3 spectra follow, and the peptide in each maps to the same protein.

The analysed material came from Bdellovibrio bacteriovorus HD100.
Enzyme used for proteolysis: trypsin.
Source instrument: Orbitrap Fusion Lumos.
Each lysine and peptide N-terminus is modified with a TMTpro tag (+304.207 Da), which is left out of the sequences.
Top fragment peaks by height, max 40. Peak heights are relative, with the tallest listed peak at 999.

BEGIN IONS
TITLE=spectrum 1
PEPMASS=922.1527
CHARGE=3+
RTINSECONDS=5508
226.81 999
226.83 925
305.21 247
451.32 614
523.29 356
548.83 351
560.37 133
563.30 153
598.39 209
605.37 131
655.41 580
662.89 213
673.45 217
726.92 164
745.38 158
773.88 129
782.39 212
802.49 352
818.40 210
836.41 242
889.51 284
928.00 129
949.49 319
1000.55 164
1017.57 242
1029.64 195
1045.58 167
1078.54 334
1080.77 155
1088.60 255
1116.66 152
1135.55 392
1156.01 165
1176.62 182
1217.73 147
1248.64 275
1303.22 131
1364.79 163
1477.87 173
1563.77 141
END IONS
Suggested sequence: EEWSLEGLNNSLAQSFGFK (confidence 99%)
Identified fragments: 305.21 (whole tag), 451.32 (y1), 563.30 (b2), 598.39 (y2), 655.41 (y3), 818.40 (b4-H2O), 836.41 (b4), 889.51 (y5), 949.49 (b5), 1000.55 (y6-NH3), 1017.57 (y6), 1078.54 (b6), 1088.60 (y7), 1135.55 (b7), 1248.64 (b8), 1563.77 (b11)
Looks chimeric with: LAALENEMIIFTSPDLKPR, 3+, precursor 922.86. Ions: 560.37 (b3), 673.45 (b4), 1029.64 (y6), 1045.58 (b7), 1116.66 (y7), 1176.62 (b8), 1477.87 (y10)

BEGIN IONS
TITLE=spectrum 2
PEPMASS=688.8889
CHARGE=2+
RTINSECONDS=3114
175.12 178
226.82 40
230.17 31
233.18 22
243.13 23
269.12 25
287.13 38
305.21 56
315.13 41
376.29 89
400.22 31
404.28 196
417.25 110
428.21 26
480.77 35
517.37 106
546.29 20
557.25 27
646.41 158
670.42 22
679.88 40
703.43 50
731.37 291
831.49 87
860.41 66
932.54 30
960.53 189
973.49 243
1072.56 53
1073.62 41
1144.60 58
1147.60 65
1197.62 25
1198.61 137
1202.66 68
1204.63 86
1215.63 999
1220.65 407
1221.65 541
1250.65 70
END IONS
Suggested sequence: VLEGQEIER (confidence 99%)
Identified fragments: 175.12 (y1), 243.13 (int LE), 287.13 (y2-NH3), 305.21 (whole tag), 315.13 (int EGQ), 376.29 (a1), 400.22 (y3-NH3), 404.28 (b1), 417.25 (y3), 428.21 (int LEGQ), 517.37 (b2), 546.29 (y4), 646.41 (b3), 679.88 (precursor-H2O²⁺), 703.43 (b4), 731.37 (y6), 831.49 (b5), 860.41 (y7), 932.54 (a6), 960.53 (b6), 973.49 (y8), 1073.62 (b7), 1202.66 (b8)

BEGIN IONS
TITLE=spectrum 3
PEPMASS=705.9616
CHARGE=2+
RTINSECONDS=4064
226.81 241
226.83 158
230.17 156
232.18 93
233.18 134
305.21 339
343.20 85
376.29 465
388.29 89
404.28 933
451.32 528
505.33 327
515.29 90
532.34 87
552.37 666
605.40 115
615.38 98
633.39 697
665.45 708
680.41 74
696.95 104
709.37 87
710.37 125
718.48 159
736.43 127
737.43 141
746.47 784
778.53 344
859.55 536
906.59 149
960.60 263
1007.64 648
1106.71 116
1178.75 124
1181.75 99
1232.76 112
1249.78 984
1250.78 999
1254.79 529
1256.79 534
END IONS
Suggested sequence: VTQILTK (confidence 99%)
Identified fragments: 305.21 (whole tag), 343.20 (int TQI), 376.29 (a1), 404.28 (b1), 451.32 (y1), 505.33 (b2), 552.37 (y2), 605.40 (a3), 615.38 (b3-H2O), 633.39 (b3), 665.45 (y3), 696.95 (precursor-H2O²⁺), 718.48 (a4), 746.47 (b4), 778.53 (y4), 859.55 (b5), 906.59 (y5), 960.60 (b6), 1007.64 (y6)

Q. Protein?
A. Protein translocase subunit SecA (secA, Q6MR29).

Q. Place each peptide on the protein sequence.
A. VTQILTK (2-8), VLEGQEIER (653-661), EEWSLEGLNNSLAQSFGFK (686-704).

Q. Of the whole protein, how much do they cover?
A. covered=35; length=889 residues; coverage=4%